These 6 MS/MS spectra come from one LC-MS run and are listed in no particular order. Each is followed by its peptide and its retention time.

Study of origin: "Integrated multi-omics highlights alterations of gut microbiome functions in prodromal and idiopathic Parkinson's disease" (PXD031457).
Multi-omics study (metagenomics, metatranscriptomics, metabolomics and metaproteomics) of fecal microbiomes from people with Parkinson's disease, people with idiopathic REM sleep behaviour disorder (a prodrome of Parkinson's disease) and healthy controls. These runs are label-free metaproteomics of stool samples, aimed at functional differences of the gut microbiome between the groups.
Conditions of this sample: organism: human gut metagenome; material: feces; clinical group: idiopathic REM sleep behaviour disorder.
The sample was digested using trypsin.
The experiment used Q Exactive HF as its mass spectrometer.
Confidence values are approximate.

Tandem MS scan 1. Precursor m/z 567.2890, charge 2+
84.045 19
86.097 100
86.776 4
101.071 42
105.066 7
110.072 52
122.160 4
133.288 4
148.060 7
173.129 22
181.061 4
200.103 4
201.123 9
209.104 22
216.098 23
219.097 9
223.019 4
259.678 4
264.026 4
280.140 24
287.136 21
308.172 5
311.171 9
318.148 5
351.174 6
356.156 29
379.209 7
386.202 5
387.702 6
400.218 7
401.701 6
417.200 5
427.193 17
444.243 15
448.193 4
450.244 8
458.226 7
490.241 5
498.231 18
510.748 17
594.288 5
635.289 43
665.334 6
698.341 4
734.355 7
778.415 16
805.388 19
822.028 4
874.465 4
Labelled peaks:
148.060  y1+
219.097  y2+
356.156  y3+
427.193  y4+
498.231  y5+
635.289  y6+
318.148  y6++
734.355  y7+
805.388  y8+
510.748  y10++
201.123  b2+
400.218  b4+
778.415  b8+
458.226  y9-H2O++
311.171  b3-H2O+
173.129  a2+
200.103  int(QA)
209.104  int(HA)
216.098  int(SQ)
280.140  int(HAA)
287.136  int(SQA)
308.172  int(AVH)
379.209  int(AVHA)
386.202  int(SQAV)
417.200  int(HAAH)
84.045  imm(E-H2O)
86.097  imm(L/I)
101.071  imm(Q)
110.072  imm(H)
Peptide call: ISQAVHAAHAE
P(correct): 0.99
Elution time: 22.6 minutes

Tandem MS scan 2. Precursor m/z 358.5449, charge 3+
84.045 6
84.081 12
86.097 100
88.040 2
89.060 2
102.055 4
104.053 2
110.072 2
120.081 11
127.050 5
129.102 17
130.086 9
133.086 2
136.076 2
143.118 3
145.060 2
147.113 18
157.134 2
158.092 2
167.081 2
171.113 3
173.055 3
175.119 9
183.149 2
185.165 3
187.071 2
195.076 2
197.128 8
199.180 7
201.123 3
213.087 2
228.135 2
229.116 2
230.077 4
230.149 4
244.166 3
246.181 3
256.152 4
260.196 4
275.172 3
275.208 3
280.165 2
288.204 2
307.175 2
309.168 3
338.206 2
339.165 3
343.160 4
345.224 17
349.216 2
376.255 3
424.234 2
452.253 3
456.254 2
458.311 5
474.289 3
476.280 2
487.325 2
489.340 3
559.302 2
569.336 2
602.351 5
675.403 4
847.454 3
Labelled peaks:
147.113  y1+
275.208  y2+
376.255  y3+
489.340  y4+
675.403  y6+
338.206  y6++
847.454  y8+
424.234  y8++
129.102  y1-H2O+
130.086  y1-NH3+
199.180  a2+
143.118  int(LG-CO)
145.060  int(GN[Deamidated]-CO)
171.113  int(LG)
173.055  int(GN[Deamidated])
187.071  int(GE)
230.077  int(GN[Deamidated]G)
230.149  int(TK)
343.160  int(LGN[Deamidated]G)
84.045  imm(E-H2O)
84.081  imm(K-NH3)
86.097  imm(L/I)
102.055  imm(E)
Peptide call: ILGN[Deamidated]GELTKK
P(correct): 0.95
Elution time: 42.3 minutes

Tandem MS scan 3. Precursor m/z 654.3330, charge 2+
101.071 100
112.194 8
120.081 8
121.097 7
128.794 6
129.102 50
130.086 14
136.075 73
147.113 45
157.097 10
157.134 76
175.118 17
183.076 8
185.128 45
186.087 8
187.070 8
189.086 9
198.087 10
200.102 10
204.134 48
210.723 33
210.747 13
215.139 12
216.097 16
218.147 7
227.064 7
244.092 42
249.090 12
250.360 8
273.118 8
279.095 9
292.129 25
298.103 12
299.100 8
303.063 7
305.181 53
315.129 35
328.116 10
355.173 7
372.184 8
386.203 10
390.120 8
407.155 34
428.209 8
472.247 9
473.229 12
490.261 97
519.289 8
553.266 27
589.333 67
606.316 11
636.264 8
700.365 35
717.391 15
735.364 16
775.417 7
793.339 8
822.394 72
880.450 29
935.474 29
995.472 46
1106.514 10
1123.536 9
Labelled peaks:
147.113  y1+
204.134  y2+
305.181  y3+
490.261  y5+
589.333  y6+
717.391  y7+
880.450  y8+
995.472  y9+
1123.536  y10+
185.128  b2+
428.209  b4+
129.102  y1-H2O+
130.086  y1-NH3+
472.247  y5-H2O+
473.229  y5-NH3+
700.365  y7-NH3+
1106.514  y10-NH3+
553.266  y10-H2O++
157.134  a2+
157.097  int(VG)
186.087  int(GQ)
200.102  int(AQ)
216.097  int(QD-CO)
244.092  int(QD)
279.095  int(DY)
292.129  int(YQ)
315.129  int(AQD)
386.203  int(VGQT)
407.155  int(QDY)
101.071  imm(Q)
136.075  imm(Y)
Peptide call: LAQDYQVGQTGK
P(correct): 0.99
Elution time: 38.4 minutes

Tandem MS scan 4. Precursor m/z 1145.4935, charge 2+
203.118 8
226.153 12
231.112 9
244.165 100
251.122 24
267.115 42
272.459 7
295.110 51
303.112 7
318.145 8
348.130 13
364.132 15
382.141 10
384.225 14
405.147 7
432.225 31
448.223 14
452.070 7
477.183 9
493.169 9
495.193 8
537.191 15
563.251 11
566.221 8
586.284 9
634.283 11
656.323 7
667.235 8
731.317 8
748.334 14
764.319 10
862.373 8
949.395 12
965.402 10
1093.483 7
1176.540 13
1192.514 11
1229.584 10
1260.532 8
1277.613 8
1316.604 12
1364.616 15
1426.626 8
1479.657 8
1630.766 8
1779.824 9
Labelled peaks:
244.165  y2+
432.225  y4+
634.283  y6+
748.334  y7+
862.373  y8+
949.395  y9+
1176.540  y12+
1364.616  y14+
1779.824  y18+
295.110  b2+
382.141  b3+
226.153  y2-H2O+
731.317  y7-NH3+
1260.532  y13-NH3+
1630.766  y17-H2O+
231.112  b2-CH4SO+
318.145  b3-CH4SO+
364.132  b3-H2O+
493.169  b4-H2O+
267.115  a2+
495.193  int(FSEM)
Peptide call: M[Oxidation]FSEMGLNSTGGLSNNSN[Deamidated]GMPK
P(correct): 0.98
Elution time: 82.4 minutes

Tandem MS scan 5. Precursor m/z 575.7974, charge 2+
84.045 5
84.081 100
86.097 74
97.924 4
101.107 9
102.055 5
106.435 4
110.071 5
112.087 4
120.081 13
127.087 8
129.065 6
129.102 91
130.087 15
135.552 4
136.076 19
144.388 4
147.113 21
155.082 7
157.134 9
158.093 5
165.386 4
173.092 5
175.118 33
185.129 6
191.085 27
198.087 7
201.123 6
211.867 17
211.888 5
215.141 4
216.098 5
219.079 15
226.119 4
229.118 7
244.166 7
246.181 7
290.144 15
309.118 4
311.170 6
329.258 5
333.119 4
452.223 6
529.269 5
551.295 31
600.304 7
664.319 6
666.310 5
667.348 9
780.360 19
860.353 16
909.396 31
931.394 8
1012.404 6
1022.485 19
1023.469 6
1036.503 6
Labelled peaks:
175.118  y1+
551.295  y5+
666.310  y6+
780.360  y7+
909.396  y8+
1022.485  y9+
600.304  b5+
158.093  y1-NH3+
101.107  a1+
84.045  imm(E-H2O)
84.081  imm(K-NH3)
86.097  imm(L/I)
102.055  imm(E)
112.087  imm(R-NH3)
120.081  imm(F)
Peptide call: KLENN[Deamidated]GFATR
P(correct): 0.98
Elution time: 34.5 minutes

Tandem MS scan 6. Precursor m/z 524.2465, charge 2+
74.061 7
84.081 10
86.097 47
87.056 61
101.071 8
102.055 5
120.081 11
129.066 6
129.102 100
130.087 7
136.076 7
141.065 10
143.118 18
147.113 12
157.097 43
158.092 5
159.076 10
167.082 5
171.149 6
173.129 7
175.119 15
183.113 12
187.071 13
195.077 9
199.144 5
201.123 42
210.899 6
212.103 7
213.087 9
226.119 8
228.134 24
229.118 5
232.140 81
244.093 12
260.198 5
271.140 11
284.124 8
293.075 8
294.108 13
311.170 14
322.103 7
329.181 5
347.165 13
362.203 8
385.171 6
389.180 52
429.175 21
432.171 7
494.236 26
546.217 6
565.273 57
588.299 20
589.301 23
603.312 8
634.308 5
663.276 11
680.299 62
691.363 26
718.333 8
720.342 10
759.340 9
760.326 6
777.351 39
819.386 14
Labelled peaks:
175.119  y1+
232.140  y2+
347.165  y3+
494.236  y4+
565.273  y5+
680.299  y6+
777.351  y7+
389.180  y7++
157.097  b2+
271.140  b3+
158.092  y1-NH3+
663.276  y6-NH3+
759.340  y7-H2O+
760.326  y7-NH3+
129.102  a2+
159.076  int(N[Deamidated]A-CO)
187.071  int(N[Deamidated]A)
212.103  int(NP)
213.087  int(PN[Deamidated])
284.124  int(PN[Deamidated]A)
311.170  int(VNP)
546.217  int(PN[Deamidated]AFD)
87.056  imm(N)
120.081  imm(F)
Peptide call: GVNPN[Deamidated]AFDGR
P(correct): 0.99
Elution time: 40.1 minutes